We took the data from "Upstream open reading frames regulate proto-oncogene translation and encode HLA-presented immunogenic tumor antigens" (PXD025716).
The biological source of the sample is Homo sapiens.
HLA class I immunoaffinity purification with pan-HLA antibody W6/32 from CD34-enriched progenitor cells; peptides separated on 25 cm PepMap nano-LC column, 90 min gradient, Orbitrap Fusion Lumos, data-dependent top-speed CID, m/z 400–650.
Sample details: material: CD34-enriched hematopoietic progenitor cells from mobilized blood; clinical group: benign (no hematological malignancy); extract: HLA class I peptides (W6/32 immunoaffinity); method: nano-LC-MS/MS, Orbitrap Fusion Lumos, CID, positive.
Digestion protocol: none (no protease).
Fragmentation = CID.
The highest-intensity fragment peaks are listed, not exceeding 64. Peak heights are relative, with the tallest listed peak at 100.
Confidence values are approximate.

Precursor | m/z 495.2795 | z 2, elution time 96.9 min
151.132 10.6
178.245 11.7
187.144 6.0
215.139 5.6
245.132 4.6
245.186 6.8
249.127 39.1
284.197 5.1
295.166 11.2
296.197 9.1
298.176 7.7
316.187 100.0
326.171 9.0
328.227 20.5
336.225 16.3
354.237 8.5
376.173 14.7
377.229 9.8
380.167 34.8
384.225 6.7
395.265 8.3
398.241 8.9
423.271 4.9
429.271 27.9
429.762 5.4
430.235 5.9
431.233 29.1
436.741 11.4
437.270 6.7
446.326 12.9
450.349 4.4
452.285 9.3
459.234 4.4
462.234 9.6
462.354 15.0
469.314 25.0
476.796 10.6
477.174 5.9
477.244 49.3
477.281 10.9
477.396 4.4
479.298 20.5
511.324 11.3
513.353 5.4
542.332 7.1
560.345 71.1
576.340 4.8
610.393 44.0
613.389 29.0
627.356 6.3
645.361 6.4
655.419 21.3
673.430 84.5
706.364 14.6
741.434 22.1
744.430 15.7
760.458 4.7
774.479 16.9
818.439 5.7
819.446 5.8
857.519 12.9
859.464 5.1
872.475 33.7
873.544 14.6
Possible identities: {"GLLGGVIMMV": "99%"}
Chemical formula: C44H80N10O11S2
Theoretical neutral mass: 988.5449 Da
Error: -0.5 ppm
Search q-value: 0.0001
From protein: Zinc transporter SLC39A7 (SLC39A7, Q92504)
Residues the ladder does not order: G1-L2, V6-I7
Annotated peaks:
- 249.127: y2
- 284.197: b3
- 376.173: internal-IMM
- 380.167: y3
- 398.241: b5
- 479.298: b6-H2O
- 610.393: b7
- 706.364: y7
- 741.434: b8
- 819.446: y8
- 872.475: b9
Another precursor seems to contribute: ILSVFIPSL [z=2] - y3 316.187, y4 429.271, b5 560.345, y5 576.340, b6 673.430, b8 857.519